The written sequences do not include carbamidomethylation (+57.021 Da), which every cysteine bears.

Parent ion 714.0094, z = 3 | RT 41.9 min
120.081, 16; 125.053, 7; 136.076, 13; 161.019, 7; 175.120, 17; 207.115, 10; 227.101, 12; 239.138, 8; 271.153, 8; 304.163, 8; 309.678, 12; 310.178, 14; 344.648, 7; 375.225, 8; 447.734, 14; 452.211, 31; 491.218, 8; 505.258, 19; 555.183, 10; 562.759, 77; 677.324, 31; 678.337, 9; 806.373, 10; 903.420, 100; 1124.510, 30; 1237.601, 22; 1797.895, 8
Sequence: NRPHLFEDDLPESANTER - 99%
Modified residues: none
Elemental formula: C90H138N28O33
Precursor mass error: +3.9 ppm
Backbone bonds with an ion: 9 of 17
Neutral mass: 2139.006 Da
Termini: one end was not made by the enzyme
Annotation: y1 at 175.120, y2 at 304.163, y6 at 677.324, y7 at 806.373, y8 at 903.420, y8^2 at 452.211, b2 at 271.153, b5^2 at 309.678, b7^2 at 447.734, b9 at 1124.510, b9^2 at 562.759, b10 at 1237.601, internal PE at 227.101, imm. F at 120.081

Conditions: The study covers Lathyrus oleraceus and Aspergillus oryzae RIB40. Sample details: material: aqueous extract of colonized pea; time: 7 days; medium: whole yellow pea (solid-state fermentation). Digestion protease: trypsin. Analysis was carried out on Orbitrap Exploris 480.